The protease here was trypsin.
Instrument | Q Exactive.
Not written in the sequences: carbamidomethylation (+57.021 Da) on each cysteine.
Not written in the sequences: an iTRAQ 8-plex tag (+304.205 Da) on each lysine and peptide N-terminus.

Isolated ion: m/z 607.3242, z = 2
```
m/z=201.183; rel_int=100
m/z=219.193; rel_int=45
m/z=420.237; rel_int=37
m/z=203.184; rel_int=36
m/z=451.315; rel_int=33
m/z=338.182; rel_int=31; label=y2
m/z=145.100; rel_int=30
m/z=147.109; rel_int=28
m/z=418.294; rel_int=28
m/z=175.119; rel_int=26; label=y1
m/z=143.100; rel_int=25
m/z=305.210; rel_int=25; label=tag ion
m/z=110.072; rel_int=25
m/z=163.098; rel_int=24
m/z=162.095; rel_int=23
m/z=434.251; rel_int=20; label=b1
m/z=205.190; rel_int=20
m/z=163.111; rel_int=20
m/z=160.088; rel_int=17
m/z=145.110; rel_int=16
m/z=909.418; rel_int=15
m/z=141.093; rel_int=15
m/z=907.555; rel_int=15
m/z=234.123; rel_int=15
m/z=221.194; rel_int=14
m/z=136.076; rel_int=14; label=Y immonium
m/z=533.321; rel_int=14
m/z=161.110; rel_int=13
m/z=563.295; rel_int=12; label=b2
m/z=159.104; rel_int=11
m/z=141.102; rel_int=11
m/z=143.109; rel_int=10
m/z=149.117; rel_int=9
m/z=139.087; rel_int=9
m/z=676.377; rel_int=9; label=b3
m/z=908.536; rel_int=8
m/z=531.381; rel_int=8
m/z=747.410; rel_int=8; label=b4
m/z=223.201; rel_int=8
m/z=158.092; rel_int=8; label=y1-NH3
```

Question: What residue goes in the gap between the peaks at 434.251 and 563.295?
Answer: The match is glutamate (E): gap 129.044, residue mass 129.043.

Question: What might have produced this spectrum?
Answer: EEIAEYR
Confidence in the match: very strong, 99%

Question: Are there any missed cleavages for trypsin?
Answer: No site was missed.